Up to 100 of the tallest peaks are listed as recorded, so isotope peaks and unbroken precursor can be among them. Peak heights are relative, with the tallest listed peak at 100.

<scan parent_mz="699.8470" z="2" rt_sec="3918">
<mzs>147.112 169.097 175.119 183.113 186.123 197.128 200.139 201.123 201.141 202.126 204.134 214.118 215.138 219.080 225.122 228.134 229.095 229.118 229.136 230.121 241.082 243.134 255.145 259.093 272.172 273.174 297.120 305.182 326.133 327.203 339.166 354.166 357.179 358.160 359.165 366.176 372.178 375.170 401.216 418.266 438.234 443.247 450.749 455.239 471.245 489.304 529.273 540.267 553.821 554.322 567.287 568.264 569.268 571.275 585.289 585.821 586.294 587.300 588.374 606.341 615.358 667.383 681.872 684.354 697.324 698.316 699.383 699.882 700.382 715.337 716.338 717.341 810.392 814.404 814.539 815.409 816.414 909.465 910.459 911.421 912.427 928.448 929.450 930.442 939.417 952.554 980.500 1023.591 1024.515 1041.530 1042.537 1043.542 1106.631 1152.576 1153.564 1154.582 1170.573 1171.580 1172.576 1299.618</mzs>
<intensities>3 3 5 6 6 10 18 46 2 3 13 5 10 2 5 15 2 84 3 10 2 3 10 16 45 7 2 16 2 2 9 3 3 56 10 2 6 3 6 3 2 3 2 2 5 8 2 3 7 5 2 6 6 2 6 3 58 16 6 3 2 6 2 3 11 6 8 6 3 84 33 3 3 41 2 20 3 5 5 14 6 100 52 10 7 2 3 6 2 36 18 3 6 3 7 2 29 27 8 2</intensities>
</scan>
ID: VQEIDVEGQEPR (0.99)
Modified residues: none
Calculated monoisotopic mass: 1397.6787 Da
Precursor mass error: +0.6 ppm
Intensity explained: 42%
Cleavages seen: 10 of 11
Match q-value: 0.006
Cleavage: one end was not made by the enzyme
Marked peaks: 175.119 is y1, 272.172 is y2, 401.216 is y3, 529.273 is y4, 586.294 is y5, 715.337 is y6, 814.404 is y7, 1299.618 is y11, 228.134 is b2, 357.179 is b3, 585.289 is b5, 684.354 is b6, 255.145 is y2-NH3, 697.324 is y6-H2O, 911.421 is y8-H2O, 1024.515 is y9-H2O, 339.166 is b3-H2O, 568.264 is b5-NH3, 200.139 is a2, 358.160 is internal-EID, 201.141 is a2 isotope, 229.136 is b2 isotope, 273.174 is y2 isotope, 359.165 is internal-EID isotope, 587.300 is y5 isotope, 716.338 is y6 isotope, 717.341 is y6 2nd isotope, 815.409 is y7 isotope, 816.414 is y7 2nd isotope, 912.427 is y8-H2O isotope

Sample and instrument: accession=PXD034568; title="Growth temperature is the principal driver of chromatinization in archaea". Experimental condition: organism: Methanomassiliicoccus luminyensis; strain: DSM 25720; material: cells; extract: whole cell extract; time: 10 days growth. Cleavage enzyme: trypsin. The instrument was Q Exactive, and the fragmentation method was HCD.